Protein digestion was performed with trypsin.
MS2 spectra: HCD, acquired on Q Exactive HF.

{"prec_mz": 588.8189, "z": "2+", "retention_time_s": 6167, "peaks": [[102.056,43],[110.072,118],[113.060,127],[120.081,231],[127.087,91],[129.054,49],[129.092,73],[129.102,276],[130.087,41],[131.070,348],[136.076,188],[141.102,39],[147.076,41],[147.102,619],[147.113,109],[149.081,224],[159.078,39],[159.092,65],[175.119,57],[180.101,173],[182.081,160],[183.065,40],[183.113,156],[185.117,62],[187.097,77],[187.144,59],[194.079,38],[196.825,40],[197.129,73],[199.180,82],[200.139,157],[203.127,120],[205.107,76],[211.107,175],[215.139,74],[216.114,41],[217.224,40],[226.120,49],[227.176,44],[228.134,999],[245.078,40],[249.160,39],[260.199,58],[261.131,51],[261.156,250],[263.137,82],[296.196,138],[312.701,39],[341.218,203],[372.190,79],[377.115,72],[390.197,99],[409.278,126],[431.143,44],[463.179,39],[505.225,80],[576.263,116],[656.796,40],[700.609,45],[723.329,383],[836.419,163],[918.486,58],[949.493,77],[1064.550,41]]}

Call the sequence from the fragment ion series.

The precursor at m/z 588.8189 with charge 2+ has a neutral mass of 1175.623 Da.

Reading the y ions from the C-terminus, with water plus a proton (19.018) as the start:
y1 147.113: +128.095 = K
y2 261.156: +114.043 = N
y3 390.197: +129.041 = E
y4 505.225: +115.028 = D
y5 576.263: +71.038 = A
y6 723.329: +147.066 = F
y7 836.419: +113.090 = L/I
y8 949.493: +113.074 = L/I
Between the last y ion and the whole peptide (MH+): 227.14 = possibly A + R, or L/I + N, or Q + V

b ladder from the N-terminus, baseline proton = 1.007:
b2 228.134: +227.127 = possibly A + R, or L/I + N, or Q + V
b3 341.218: +113.084 = L/I

Combined: <227.127>LLFADENK. These steps give only the mass of each gap. L = Leu or Ile.

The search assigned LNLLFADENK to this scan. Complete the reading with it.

LN accounts for the 227.127 gap (calc. 227.127).
The peptide's calculated mass is 1175.619 Da.

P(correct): 99%
Interpreted peaks: 147.113 is y1 +K | 261.156 is y2 +N | 390.197 is y3 +E | 505.225 is y4 +D | 576.263 is y5 +A | 723.329 is y6 +F | 836.419 is y7 +L | 949.493 is y8 +L | 228.134 is b2 +LN | 341.218 is b3 +L | 129.102 is y1-H2O | 130.087 is y1-NH3 | 372.190 is y3-H2O | 211.107 is b2-NH3 | 200.139 is a2 | 199.180 is LL-CO internal | 227.176 is LL internal | 245.078 is DE internal | 463.179 is FADE internal | 102.056 is immonium E | 120.081 is immonium F